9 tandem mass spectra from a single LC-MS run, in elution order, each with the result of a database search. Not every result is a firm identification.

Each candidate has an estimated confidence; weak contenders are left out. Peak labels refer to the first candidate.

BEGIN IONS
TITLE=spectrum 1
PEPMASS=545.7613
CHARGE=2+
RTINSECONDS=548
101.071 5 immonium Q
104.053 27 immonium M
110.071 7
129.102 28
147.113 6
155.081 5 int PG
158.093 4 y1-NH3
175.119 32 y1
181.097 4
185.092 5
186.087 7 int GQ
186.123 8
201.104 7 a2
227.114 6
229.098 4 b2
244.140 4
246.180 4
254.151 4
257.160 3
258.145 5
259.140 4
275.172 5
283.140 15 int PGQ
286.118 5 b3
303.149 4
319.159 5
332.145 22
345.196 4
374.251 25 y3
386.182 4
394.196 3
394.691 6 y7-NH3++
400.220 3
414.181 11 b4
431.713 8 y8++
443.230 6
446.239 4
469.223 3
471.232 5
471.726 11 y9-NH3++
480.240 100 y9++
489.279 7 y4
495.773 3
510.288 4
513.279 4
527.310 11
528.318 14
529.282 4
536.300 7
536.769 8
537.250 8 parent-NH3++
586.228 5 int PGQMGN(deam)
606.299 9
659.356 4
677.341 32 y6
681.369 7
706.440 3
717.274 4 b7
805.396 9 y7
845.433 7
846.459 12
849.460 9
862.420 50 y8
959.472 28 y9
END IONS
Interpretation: MPGQMGN(deam)AKR
Assignment confidence: confident
PTMs: deamidation on N7 | Residues the ladder does not order: M5-G6, A8-K9

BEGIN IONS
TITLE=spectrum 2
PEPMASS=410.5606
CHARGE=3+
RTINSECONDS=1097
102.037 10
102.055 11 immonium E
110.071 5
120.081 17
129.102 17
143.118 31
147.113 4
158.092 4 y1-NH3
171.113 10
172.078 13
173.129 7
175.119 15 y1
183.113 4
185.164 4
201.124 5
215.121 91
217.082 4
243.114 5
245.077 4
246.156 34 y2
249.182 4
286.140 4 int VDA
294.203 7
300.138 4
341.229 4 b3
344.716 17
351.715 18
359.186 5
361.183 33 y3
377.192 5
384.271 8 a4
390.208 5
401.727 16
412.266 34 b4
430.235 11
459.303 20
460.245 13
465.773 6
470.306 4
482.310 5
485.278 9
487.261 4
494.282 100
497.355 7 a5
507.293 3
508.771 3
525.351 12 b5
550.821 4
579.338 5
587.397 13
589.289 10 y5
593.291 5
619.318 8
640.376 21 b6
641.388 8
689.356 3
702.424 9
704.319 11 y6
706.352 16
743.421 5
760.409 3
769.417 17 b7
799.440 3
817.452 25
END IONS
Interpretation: ARLAIDEVDAR selected as M+1
Assignment confidence: confident
PTMs: none | Residues the ladder does not order: A1-L3

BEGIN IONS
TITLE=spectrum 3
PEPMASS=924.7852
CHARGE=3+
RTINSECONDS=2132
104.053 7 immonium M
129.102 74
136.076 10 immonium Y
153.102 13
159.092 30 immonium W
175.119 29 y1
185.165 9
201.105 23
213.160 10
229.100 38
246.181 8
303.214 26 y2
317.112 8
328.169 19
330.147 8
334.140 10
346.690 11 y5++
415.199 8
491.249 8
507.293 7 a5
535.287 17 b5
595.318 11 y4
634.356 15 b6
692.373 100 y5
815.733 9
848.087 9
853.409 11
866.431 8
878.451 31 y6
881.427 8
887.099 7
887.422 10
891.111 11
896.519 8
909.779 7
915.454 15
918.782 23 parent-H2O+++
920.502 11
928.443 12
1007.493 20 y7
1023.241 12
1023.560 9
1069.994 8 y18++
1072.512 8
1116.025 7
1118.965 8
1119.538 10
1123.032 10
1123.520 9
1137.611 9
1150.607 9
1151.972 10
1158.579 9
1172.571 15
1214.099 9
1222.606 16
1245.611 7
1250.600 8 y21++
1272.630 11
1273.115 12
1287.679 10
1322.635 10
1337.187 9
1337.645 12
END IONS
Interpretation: KGSYVVN(-nh3)CAITPM(ox)VSLCEWPYEKR
Assignment confidence: unlikely

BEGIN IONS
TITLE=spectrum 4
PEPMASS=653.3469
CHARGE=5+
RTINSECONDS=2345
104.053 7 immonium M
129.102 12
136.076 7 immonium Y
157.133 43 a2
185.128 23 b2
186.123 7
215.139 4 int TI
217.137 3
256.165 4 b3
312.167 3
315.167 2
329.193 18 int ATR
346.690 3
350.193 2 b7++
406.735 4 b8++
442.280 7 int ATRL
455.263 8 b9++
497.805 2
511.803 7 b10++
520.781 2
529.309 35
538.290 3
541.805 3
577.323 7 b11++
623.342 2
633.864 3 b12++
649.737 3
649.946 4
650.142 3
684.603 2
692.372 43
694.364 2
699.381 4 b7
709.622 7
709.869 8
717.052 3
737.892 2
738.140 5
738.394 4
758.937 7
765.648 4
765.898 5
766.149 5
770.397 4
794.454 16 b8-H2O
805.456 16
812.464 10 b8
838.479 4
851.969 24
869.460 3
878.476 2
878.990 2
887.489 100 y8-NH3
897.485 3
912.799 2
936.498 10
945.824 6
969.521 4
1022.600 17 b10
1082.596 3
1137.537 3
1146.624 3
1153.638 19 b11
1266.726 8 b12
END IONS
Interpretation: AIADATRLPIMLYSIP(ox)GRCGIEISVETISR selected as M+1
Assignment confidence: unlikely

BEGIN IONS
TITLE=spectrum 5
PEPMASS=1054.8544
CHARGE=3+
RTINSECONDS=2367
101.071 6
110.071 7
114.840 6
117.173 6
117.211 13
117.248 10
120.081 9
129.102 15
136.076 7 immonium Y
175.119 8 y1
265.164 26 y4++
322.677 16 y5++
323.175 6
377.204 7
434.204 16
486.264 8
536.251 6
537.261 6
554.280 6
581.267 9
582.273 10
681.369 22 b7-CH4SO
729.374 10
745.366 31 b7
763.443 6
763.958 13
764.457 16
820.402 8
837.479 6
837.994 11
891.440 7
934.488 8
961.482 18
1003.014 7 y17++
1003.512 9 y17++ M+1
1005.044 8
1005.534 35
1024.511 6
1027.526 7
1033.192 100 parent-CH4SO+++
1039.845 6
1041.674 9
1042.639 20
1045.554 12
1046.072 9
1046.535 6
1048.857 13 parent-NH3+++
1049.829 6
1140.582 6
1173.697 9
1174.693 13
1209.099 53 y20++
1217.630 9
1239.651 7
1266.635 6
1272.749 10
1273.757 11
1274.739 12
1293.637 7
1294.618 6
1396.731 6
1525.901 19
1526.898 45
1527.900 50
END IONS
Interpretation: GRVGLM(ox)DPWESPYYIILNANPDDRTPR selected as M+1
Assignment confidence: possible

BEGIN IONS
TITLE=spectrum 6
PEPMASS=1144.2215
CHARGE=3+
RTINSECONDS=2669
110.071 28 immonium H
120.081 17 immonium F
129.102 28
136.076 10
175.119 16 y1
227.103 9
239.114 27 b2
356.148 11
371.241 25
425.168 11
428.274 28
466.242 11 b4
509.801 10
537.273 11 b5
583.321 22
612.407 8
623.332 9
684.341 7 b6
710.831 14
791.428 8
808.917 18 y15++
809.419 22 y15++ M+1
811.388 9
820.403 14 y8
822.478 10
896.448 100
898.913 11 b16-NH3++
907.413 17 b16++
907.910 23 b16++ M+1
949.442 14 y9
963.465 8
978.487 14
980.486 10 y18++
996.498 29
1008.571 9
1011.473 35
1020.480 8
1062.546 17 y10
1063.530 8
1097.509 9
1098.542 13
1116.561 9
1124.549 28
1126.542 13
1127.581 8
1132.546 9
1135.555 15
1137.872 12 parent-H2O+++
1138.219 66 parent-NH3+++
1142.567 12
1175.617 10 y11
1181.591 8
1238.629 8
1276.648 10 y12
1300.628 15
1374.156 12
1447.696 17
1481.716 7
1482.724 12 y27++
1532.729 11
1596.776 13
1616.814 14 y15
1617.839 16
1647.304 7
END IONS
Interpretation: HTQVAFFSQTHADDLDPDKTILECVEAAATR selected as M+1
Assignment confidence: possible
Also possible: HTQVAFFSQ(deam)THADDLDPDKTILECVEAAATR [unlikely]

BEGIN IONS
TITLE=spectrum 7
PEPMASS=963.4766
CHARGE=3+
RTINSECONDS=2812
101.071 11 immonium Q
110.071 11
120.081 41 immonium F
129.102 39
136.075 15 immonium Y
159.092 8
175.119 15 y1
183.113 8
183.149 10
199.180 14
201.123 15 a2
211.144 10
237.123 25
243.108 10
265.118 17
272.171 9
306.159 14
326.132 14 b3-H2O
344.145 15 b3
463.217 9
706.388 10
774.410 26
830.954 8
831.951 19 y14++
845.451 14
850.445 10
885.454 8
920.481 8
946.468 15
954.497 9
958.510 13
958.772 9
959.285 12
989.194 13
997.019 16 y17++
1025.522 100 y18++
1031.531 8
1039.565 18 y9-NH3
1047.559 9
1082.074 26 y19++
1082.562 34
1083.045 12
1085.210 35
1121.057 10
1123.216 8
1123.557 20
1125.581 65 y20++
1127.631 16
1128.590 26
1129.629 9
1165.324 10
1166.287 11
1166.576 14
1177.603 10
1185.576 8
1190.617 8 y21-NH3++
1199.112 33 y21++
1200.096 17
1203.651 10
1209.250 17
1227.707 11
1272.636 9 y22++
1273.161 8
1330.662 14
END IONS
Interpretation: EVDFFSIGTNDLTQYTIAVDRVNNR selected as M+1
Assignment confidence: probable
PTMs: none | Residues the ladder does not order: E1-D3, T9-D11, L12-N24

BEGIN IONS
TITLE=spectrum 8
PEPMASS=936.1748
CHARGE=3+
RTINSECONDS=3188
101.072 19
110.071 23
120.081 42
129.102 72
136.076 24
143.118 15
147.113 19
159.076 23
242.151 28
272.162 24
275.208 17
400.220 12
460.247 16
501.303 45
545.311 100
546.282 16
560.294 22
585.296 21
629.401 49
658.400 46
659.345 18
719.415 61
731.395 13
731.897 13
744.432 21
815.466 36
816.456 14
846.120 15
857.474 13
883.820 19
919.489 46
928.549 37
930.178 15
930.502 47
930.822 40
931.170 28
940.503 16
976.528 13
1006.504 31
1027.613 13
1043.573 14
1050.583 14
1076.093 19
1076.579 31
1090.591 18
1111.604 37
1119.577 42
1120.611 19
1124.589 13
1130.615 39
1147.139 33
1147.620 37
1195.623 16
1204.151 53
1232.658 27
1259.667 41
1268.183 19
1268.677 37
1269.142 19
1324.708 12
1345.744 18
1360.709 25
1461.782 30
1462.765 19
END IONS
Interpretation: no reliable match

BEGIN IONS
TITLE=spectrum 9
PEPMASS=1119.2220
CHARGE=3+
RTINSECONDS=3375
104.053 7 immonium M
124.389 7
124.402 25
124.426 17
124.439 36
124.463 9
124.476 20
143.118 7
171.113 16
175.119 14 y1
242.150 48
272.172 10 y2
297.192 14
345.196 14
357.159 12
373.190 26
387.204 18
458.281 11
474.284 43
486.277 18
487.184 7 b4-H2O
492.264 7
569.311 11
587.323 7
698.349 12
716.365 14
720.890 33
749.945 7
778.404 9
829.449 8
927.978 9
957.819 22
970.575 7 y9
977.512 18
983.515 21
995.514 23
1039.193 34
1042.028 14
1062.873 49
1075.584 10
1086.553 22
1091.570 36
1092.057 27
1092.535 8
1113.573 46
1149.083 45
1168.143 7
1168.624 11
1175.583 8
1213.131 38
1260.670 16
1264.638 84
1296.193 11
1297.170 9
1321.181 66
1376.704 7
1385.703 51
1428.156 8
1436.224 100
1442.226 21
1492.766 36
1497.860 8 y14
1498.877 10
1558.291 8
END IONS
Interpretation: EYDPMQAGGAWTELGSYPAFVIGKLLGTEPR selected as M+2
Assignment confidence: possible
Also possible: EYDPMQ(deam)AGGAWTELGSYPAFVIGKLLGTEPR selected as M+1 [unlikely]

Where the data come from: Derived from Akkermansia muciniphila ATCC BAA-835. Recorded for this sample: strain: MucT (ATCC BAA-835); material: cells; medium: basal medium; treatment: vehicle control; time: 21 h. Proteolysis: trypsin. The spectra come from Orbitrap Exploris 480, and fragmentation was by HCD.